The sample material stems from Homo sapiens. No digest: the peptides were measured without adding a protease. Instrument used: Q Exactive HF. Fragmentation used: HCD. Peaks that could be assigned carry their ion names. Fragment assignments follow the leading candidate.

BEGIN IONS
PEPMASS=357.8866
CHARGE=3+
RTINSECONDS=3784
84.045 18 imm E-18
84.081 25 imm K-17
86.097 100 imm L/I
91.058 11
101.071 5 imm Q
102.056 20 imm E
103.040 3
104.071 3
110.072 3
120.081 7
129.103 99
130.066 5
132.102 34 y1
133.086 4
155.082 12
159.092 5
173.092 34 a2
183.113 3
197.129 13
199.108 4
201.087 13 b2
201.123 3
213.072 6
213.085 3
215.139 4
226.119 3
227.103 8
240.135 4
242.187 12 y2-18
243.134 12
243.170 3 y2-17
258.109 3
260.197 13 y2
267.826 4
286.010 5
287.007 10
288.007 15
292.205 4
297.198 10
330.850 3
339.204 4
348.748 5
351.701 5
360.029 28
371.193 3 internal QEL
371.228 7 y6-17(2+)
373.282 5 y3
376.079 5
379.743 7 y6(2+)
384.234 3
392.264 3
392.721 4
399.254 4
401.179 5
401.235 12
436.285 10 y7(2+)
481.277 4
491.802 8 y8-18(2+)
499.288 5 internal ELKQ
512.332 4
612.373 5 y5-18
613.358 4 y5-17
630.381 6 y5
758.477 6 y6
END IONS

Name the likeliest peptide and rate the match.
AELKQELKL, probability 99%

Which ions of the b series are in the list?
b2.

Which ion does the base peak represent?
m/z 86.097 is labelled imm L/I, which refers to the immonium ion of leucine or isoleucine.

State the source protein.
Myocardin-related transcription factor A (MRTFA, Q969V6), residues 353 to 361.